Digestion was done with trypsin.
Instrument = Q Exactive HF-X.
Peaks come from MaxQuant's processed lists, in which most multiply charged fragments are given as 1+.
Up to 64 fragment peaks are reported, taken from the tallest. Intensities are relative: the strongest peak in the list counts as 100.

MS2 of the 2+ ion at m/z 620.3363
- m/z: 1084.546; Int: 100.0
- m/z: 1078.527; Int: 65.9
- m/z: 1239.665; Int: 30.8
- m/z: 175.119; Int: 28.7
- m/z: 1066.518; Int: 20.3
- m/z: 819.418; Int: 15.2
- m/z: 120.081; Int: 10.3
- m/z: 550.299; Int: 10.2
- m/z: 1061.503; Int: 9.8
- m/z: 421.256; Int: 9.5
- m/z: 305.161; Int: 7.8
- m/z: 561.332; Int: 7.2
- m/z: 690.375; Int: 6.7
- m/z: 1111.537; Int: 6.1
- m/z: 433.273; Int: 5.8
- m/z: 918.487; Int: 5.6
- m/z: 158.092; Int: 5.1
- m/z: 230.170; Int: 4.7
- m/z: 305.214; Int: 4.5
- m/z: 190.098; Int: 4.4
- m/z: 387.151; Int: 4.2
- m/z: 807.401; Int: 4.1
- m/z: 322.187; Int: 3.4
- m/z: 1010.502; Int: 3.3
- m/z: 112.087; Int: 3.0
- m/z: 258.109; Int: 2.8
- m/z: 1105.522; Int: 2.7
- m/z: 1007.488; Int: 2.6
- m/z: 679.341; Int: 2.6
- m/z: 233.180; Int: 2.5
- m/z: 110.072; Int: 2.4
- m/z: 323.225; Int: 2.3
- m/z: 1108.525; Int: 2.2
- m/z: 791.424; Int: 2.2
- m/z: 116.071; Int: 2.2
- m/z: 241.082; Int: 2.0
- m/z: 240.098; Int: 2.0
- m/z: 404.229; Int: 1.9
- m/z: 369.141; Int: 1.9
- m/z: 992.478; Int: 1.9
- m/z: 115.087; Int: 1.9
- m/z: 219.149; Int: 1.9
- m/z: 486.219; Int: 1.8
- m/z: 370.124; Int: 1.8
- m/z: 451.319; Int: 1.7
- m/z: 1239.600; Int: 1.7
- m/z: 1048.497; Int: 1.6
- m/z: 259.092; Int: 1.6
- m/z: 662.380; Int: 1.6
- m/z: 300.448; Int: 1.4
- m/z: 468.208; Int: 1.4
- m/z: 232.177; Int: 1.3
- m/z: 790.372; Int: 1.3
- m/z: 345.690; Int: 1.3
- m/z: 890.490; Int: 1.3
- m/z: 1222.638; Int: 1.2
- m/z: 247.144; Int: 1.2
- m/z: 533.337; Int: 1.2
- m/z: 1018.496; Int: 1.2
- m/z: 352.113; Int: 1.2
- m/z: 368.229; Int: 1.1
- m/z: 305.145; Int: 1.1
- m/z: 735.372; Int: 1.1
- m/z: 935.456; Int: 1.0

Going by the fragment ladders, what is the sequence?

Taking the precursor at m/z 620.3363 with its charge of 2+, we get a neutral mass of 1238.658 Da.

y series, read from the C-terminus, starting from water plus a proton (19.018):
y1 175.119: +156.101 = R
y2 322.187: +147.068 = F
y3 421.256: +99.069 = V
y4 550.299: +129.043 = E
y5 679.341: +129.042 = E
y6 807.401: +128.060 = Q
How far from the last y ion to MH+? 432.26 = Q with the terminal +304.21

b ladder from the N-terminus, baseline proton = 1.007:
b1 433.273: +432.266 = Q with the terminal +304.21
b2 561.332: +128.059 = Q
b3 690.375: +129.043 = E
b4 819.418: +129.043 = E
b5 918.487: +99.069 = V
The last b ion falls 303.17 short of MH+ minus water, which corresponds to a gap that may be F + R (this step gives no order)

It matches [+304.2071]-QQEEVFR, which is 1238.658 Da by calculation.

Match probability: 99%
Annotated peaks: 112.087 [imm R-NH3] | 120.081 [imm F] | 158.092 [y(1)-NH3] | 175.119 [y(1)] | 305.161 [y(2)-NH3] | 305.214 [tag ion] | 322.187 [y(2)] | 369.141 [QEE-H2O internal] | 387.151 [QEE internal] | 404.229 [y(3)-NH3] | 421.256 [y(3)] | 433.273 [b(1)] | 486.219 [QEEV internal] | 533.337 [a(2)] | 550.299 [y(4)] | 561.332 [b(2)] | 662.380 [a(3)] | 679.341 [y(5)] | 690.375 [b(3)] | 790.372 [y(6)-NH3] | 791.424 [a(4)] | 807.401 [y(6)] | 819.418 [b(4)] | 890.490 [a(5)] | 918.487 [b(5)] | 1239.665 [precursor]